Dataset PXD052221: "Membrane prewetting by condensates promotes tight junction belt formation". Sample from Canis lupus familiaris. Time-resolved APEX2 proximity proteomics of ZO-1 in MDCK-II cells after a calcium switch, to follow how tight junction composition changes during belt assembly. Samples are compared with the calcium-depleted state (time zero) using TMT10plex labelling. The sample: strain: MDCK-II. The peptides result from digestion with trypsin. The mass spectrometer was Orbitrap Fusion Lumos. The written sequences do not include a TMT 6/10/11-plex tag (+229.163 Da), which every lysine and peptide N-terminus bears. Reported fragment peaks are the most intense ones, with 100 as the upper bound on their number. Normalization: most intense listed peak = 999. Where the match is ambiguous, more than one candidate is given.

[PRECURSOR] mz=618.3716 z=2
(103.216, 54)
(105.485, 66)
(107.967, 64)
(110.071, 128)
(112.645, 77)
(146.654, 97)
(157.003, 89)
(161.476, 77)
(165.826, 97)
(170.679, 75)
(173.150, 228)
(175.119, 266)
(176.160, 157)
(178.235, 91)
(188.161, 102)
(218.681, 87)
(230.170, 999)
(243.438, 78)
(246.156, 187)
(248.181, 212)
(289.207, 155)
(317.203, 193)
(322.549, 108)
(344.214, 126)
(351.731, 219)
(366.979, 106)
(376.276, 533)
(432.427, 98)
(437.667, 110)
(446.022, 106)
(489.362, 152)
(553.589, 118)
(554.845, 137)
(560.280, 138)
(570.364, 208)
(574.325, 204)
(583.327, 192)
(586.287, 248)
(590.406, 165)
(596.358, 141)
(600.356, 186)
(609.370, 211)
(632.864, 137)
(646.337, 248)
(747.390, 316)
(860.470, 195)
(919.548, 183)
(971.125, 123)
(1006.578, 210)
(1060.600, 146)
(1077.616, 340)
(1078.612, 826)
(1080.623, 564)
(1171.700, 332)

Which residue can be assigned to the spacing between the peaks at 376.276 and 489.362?
Peak-to-peak difference 113.086; matches leucine or isoleucine (L/I), residue mass 113.084.

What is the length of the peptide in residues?
The peptide is 8 residues long.

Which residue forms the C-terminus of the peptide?
Lysine (K)

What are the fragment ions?
376.276: y1, 489.362: y2, 590.406: y3, 919.548: y7, 317.203: b1, 646.337: b5, 747.390: b6, 860.470: b7, 289.207: a1, 609.370: prec-H2O^2+, 230.170: tag ion

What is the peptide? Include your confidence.
#1 SGSGQTIK (85%)

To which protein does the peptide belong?
DnaJ homolog subfamily B member 14 (DNAJB14, A0A8C0RQR0), residues 281 to 288.